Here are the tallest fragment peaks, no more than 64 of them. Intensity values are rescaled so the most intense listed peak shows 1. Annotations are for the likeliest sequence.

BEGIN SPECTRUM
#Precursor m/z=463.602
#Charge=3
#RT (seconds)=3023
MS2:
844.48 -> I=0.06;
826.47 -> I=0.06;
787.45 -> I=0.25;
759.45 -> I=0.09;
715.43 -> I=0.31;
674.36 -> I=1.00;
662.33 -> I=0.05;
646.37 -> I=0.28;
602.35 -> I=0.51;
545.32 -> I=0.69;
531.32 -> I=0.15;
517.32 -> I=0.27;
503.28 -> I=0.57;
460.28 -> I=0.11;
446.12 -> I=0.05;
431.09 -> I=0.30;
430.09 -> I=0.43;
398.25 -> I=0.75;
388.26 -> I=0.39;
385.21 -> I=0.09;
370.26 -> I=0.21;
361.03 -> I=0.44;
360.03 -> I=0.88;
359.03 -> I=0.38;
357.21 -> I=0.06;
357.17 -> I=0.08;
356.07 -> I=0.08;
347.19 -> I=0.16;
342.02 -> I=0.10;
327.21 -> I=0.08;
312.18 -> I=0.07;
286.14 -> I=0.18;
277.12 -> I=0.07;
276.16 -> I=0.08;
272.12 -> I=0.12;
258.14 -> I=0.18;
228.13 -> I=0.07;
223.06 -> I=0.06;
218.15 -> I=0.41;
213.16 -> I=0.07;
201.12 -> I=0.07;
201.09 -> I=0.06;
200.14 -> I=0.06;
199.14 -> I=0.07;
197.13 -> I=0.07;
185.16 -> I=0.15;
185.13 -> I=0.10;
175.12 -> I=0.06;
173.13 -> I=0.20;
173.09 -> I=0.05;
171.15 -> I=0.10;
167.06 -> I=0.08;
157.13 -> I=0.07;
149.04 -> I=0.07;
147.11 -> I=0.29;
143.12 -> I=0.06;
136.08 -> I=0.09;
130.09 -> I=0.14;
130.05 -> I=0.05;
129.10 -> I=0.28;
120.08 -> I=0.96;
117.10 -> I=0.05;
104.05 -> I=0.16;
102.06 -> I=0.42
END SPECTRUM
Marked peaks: y1 (147.11); y2 (218.15); y4 (388.26); y5 (503.28); y6 (602.35); y7 (715.43); y8 (844.48); b3 (327.21); b4 (398.25); b5 (545.32); b6 (674.36); b7 (787.45); y1-H2O (129.10); y1-NH3 (130.09); y2-H2O (200.14); y2-NH3 (201.12); y8-H2O (826.47); a4 (370.26); a5 (517.32); a6 (646.37); a7 (759.45); int LA-CO (157.13); int LA (185.13); int LV-CO (185.16); int LV (213.16); int VDG (272.12); int FE (277.12); int DGI (286.14); int LVDG (385.21); Imm-E (102.06); Imm-F (120.08)
Proposed sequence: RGLAFELVDGIAK 0.99
PTMs: none | Calculated monoisotopic mass: 1387.7823 Da | Share of listed intensity explained: 65% | Backbone bonds with an ion: 9 of 12 | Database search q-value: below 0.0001 | Neutral mass: 1387.784 Da

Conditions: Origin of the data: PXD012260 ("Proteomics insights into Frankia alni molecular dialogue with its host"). Organism: Frankia alni ACN14a. Recorded for this sample: strain: ACN14a. Proteins were cut into peptides with trypsin. MS used: Q Exactive.